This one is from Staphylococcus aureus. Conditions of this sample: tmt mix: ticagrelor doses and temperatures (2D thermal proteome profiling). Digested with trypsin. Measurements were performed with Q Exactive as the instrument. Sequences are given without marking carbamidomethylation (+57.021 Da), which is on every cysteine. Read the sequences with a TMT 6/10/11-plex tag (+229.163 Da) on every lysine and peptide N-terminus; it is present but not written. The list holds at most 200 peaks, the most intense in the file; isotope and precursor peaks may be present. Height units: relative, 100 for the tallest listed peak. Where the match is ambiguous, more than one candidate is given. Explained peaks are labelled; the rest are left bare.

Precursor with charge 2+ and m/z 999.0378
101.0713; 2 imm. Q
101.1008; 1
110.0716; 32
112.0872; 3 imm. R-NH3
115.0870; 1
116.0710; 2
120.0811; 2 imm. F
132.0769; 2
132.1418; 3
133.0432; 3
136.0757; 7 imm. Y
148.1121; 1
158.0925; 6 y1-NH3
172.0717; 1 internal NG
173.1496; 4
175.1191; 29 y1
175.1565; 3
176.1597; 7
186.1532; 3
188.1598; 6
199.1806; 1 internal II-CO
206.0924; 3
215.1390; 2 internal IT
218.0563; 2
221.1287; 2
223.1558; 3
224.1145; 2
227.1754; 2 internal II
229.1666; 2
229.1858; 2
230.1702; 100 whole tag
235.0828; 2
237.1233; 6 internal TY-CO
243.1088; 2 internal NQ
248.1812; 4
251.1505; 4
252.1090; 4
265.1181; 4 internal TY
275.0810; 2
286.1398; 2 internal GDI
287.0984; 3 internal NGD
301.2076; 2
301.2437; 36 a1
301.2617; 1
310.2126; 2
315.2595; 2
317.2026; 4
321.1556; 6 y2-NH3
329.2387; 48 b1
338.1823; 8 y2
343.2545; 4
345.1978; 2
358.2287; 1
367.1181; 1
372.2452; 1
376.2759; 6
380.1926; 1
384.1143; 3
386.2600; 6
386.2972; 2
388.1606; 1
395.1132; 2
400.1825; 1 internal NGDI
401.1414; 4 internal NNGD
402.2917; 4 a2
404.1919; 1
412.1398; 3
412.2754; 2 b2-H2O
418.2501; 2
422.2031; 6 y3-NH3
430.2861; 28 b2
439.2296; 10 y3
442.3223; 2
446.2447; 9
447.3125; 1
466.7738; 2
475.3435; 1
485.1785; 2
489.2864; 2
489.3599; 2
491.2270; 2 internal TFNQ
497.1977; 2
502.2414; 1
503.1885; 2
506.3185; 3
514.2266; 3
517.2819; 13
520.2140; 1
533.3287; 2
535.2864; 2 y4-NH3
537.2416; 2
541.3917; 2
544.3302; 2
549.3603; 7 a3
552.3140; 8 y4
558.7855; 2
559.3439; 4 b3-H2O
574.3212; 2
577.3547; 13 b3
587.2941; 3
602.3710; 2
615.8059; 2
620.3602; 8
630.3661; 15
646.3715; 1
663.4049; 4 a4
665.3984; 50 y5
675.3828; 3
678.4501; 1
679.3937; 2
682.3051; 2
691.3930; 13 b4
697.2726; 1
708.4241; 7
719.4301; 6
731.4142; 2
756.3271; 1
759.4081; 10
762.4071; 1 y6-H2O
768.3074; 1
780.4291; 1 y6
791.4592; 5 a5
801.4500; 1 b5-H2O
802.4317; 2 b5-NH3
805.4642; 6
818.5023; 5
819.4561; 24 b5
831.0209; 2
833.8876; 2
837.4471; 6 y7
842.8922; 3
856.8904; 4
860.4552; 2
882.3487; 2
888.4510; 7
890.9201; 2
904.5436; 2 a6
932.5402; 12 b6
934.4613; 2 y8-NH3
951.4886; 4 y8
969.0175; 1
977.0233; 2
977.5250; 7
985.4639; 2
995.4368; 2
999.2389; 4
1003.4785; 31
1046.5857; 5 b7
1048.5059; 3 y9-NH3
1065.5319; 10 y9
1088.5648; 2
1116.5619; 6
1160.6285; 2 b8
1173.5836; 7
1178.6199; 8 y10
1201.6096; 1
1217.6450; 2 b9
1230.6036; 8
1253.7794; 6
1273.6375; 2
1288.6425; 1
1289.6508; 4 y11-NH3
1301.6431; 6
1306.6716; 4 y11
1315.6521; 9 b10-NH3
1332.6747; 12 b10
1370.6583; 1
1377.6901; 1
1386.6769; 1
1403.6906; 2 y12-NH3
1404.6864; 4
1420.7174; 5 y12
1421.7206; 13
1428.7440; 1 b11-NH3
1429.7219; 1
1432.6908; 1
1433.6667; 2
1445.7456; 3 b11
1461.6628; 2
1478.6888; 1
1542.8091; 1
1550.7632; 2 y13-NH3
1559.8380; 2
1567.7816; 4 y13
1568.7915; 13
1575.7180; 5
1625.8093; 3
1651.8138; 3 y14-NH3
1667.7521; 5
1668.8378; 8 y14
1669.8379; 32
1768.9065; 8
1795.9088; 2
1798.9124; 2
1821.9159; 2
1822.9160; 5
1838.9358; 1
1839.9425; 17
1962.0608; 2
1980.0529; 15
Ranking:
- VTFNQLNNGDIITYR - 0.99
PTMs: only the fixed ones | Formula: C86[13C]4H142N23[15N]O27 | Theoretical neutral mass: 1996.0581 Da